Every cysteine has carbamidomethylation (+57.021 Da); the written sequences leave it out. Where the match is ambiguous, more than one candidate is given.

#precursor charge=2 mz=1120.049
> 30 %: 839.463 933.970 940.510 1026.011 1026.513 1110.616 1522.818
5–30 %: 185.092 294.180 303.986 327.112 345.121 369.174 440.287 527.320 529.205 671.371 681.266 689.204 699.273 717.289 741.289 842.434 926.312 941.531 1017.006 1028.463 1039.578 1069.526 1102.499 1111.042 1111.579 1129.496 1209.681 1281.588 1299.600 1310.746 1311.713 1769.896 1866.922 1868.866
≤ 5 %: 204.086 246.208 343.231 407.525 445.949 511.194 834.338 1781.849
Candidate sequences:
1. TSPSPSCPDTVAVTPAGSSPPVK 99%
PTMs: only the fixed ones; Elemental formula: C95H155N25O35S; Monoisotopic mass: 2238.0838 Da; Intensity explained: 80%; Bonds covered: 15 of 22; Order not fixed by the main ion series: P3-S4, S6-C7, P8-D9, P15-A16, G17-S18, P21-K23
Assignments: 185.092 (internal-SP); 294.180 (internal-PPV); 327.112 (internal-PSC-18); 343.231 (y3); 345.121 (internal-PSC); 440.287 (y4); 527.320 (y5); 529.205 (internal-PSPSC); 671.371 (y7); 699.273 (b7-18); 717.289 (b7); 839.463 (y9); 933.970 (y19(2+)); 940.510 (y10); 1017.006 (y21-18(2+)); 1026.011 (y21(2+)); 1026.513 (y21(2+) iso1); 1039.578 (y11); 1069.526 (y22(2+)); 1110.616 (y12); 1111.042 (precursor-18(2+)); 1129.496 (b11); 1209.681 (y13); 1281.588 (b13-18); 1299.600 (b13); 1310.746 (y14); 1522.818 (y16); 1769.896 (y18); 1866.922 (y19)

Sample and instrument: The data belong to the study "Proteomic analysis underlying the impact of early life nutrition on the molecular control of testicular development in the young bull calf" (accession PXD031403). Organism: Bos taurus. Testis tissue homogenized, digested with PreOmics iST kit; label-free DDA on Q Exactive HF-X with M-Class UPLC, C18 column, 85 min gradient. Sample details: material: testes parenchyma. Digestion was done with trypsin. Peptides were fragmented with HCD.